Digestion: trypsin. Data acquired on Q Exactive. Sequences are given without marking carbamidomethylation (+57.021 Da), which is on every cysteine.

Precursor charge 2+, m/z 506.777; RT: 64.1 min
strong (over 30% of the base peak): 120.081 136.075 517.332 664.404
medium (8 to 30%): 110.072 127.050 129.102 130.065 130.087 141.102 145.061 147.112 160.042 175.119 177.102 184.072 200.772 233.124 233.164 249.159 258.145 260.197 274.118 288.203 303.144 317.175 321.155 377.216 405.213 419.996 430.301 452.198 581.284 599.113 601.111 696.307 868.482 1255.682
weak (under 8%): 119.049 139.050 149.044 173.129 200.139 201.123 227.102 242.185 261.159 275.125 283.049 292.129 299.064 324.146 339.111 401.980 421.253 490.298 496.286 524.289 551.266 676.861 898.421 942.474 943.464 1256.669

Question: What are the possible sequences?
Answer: GSGFFSGLLK
Confidence in the match: confident, 99%

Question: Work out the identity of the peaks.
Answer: immonium F at 120.081, b2-H2O at 127.050, y1-H2O at 129.102, y1-NH3 at 130.087, b2 at 145.061, y1 at 147.112, b3-H2O at 184.072, y2-H2O at 242.185, internal SGL at 258.145, y2 at 260.197, internal SGF-H2O at 274.118, internal SGF at 292.129, internal FSGL at 405.213, y4 at 430.301, y5 at 517.332, y6 at 664.404, y8 at 868.482